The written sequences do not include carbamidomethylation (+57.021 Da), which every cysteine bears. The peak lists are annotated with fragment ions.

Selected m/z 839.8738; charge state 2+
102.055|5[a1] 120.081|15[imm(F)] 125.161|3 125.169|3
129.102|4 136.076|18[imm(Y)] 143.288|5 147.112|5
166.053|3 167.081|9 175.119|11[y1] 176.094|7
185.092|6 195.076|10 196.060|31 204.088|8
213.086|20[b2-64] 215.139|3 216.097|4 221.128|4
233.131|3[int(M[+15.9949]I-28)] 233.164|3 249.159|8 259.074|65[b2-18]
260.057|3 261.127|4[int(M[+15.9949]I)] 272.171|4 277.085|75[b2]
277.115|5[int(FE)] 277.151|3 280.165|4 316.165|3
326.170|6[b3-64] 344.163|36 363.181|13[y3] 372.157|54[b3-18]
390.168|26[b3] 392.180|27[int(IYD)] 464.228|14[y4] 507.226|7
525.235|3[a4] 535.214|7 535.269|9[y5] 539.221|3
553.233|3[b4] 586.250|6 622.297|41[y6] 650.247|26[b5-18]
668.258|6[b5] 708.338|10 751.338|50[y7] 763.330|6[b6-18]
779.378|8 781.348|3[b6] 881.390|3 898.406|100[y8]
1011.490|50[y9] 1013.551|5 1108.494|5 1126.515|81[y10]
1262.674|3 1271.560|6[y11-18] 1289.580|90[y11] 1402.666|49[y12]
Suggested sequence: EM[+15.9949]IYDLFESATGMR
Probability: 0.99
PTMs: oxidation on M2; Molecular formula: C72H111N17O25S2; Calculated monoisotopic mass: 1677.7378 Da; Precursor mass error: -2.9 ppm; Matched intensity: 80%; Neutral mass: 1677.733 Da; Order not fixed by the main ion series: E1-M2, G12-M13

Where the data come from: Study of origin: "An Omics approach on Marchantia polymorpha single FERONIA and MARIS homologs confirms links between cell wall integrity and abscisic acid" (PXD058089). The specimen is from Marchantia polymorpha. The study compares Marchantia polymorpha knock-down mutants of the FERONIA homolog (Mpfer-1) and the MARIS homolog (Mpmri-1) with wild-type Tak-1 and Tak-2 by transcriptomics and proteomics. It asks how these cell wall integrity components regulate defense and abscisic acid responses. Recorded for this sample: run type: fraction series; material: thallus with rhizoids; pooled conditions: Tak-1, Tak-2, Mpfer-1, Mpmri-1; extract: strong cation exchange fractionation; fraction: SCX fraction 7. The sample was digested using trypsin. Mass spectrometer Q Exactive Plus, fragmentation HCD.